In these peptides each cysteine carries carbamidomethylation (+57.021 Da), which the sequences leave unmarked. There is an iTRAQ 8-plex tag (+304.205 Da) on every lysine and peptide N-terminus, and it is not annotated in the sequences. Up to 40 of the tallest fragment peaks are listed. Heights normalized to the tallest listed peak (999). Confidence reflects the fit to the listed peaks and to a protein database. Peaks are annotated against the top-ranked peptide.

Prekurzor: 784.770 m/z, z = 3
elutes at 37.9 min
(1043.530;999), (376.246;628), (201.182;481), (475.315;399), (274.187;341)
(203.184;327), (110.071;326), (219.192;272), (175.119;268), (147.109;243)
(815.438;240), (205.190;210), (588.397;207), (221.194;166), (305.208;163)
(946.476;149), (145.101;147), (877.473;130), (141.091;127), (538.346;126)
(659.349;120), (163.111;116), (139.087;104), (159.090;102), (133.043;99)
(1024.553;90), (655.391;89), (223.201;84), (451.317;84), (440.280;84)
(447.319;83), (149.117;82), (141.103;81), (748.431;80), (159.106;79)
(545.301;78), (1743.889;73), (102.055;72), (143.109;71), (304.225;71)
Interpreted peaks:
175.12 y1
274.19 y2
545.30 y5
659.35 y6
815.44 y8
946.48 y9
1043.53 y10
376.25 b1
475.32 b2
588.40 b3
748.43 b4
877.47 b5
655.39 b6++
447.32 a2
102.06 imm(E)
133.04 imm(C(cam))
Proposed peptides:
* AVLCEKPMGVNAAEVR 99%
Formula: C87[13C]14H174N28[15N]2O29S2; Explained intensity: 52%; Cleavages seen: 12 of 15; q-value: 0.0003; Neutral mass: 2351.288 Da; Residues whose order the peaks leave open: G9-V10, A12-E14

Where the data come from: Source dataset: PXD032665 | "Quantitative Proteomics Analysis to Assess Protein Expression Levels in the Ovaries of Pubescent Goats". The sample comes from Capra hircus. The sample: strain: Anhui white goat; material: ovary; itraq mix: prepubertal and pubertal ovaries. The proteins underwent trypsin digestion. Spectrometer: Q Exactive HF.